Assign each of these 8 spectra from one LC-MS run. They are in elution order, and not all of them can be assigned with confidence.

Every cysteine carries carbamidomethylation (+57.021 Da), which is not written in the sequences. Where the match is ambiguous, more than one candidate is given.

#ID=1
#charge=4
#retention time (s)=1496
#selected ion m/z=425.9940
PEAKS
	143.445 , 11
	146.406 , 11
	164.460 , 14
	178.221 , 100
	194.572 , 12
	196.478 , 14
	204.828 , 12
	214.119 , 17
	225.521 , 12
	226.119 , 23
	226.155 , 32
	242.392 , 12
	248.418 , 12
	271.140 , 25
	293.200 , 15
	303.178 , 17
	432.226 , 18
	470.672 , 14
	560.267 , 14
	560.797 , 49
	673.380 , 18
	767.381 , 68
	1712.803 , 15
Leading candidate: IK[GG]PKPQKPTHEQR (0.70) or IKPK[GG]PQKPTHEQR (0.20)
The peaks do not settle the modification site.
Assigned peaks for the leading candidate: 303.178 y2 | 432.226 y3 | 560.797 y9(2+) | 767.381 y6

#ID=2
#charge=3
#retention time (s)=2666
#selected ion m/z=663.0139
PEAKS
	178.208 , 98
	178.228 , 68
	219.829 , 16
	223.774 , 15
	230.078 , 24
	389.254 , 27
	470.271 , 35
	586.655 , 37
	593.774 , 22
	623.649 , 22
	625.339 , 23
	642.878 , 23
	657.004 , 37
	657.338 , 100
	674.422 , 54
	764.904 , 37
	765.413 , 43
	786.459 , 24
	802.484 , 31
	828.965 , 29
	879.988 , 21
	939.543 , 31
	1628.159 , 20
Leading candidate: NDTKEDVFVHQTAIK[GG]K (0.55) or NDTKEDVFVHQTAIKK[GG] (0.45)
The peaks do not settle the modification site.
Assigned peaks for the leading candidate: 230.078 b2 | 389.254 y2 | 470.271 y7(2+) | 642.878 y10(2+) | 657.004 p-H2O(3+) | 657.338 p-NH3(3+) | 674.422 y5 | 764.904 y12(2+) | 765.413 y12(2+) 13C | 802.484 y6 | 828.965 y13(2+) | 939.543 y7

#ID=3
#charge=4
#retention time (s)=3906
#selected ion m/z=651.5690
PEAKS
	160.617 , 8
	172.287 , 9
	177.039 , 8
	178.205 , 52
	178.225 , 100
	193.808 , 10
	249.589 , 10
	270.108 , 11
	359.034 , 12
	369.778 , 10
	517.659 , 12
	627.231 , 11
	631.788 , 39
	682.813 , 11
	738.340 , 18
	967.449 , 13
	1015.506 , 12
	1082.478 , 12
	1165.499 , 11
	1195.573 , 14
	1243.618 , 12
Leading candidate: YSAVHWVATLNVGSGGAHASYYHR (0.60)
Assigned peaks: 631.788 y12(2+) | 738.340 y14(2+) | 1015.506 b9

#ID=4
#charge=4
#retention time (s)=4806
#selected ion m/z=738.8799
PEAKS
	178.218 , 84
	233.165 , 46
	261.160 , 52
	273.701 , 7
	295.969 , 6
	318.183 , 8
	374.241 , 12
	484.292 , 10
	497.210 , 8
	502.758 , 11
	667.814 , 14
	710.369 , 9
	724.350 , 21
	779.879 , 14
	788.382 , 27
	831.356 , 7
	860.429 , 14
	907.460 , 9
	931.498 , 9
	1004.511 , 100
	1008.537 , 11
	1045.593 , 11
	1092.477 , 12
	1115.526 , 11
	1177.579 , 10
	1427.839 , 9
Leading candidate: LFLPEGPCDHTVVK[GG]LQPGDMAAITTK (0.60)
Assigned peaks: 233.165 a2 | 261.160 b2 | 374.241 b3 | 484.292 K[GG]LQ internal | 502.758 y10(2+) | 724.350 b13-H2O(2+) | 860.429 y23(3+) | 907.460 y9 | 1004.511 y10 | 1115.526 y11-NH3

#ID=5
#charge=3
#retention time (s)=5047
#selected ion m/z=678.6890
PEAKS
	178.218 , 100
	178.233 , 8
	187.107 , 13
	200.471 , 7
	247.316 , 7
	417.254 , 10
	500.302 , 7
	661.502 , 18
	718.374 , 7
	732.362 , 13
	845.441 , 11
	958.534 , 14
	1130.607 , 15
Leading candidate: DVLGTGAFSEVILAEDK[GG]R (0.60)
Assigned peaks: 187.107 a2 | 417.254 y2 | 732.362 y5 | 845.441 y6 | 958.534 y7

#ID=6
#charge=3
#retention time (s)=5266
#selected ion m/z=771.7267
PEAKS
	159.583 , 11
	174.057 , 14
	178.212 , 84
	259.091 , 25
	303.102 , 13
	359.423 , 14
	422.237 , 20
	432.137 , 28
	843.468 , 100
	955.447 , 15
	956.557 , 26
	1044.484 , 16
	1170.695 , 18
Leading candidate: [Acetyl]-MEELDGEPTVTLIPGVNSK[GG]K (0.85)
Modifications: acetylation on the N-terminus and a diglycine remnant of ubiquitin on K19
Chemical formula: C99H165N25O36S
Residues the ladder does not order: L4-V10, T11-L12, P14-K20
Assigned peaks: 174.057 b1 | 259.091 EE internal | 303.102 b2 | 422.237 y7(2+) | 432.137 b3 | 843.468 y7 | 956.557 y8 | 1170.695 y10

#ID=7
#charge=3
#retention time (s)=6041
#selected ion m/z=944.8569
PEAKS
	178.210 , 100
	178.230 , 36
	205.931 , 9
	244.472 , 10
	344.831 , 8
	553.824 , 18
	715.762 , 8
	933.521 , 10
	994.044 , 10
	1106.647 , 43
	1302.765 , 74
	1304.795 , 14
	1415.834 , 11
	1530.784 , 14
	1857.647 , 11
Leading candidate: SK[GG]GAILNISSGSGMLPVPLLTIYSATK (0.60)
Assigned peaks: 553.824 y10(2+) | 1106.647 y10 | 1302.765 y12 | 1415.834 y13 | 1530.784 b15

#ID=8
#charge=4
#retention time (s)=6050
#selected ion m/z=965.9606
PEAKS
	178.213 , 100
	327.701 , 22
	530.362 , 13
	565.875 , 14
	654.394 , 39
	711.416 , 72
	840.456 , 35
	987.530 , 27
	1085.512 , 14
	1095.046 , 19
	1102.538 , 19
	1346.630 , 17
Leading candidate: ATNPLNK[GG]ELDWASINGFCEQLNEDFEGPPLATR (0.60)
Assigned peaks: 327.701 y6(2+) | 654.394 y6 | 711.416 y7 | 840.456 y8 | 987.530 y9

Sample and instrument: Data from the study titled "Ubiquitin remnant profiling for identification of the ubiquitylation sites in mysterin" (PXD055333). This sample is of Homo sapiens origin. Sample conditions: strain: HEK293T; material: cells; extract: K-ε-GG ubiquitin remnant peptide enrichment. Digestion: trypsin. Acquired on Orbitrap Fusion Lumos with HCD.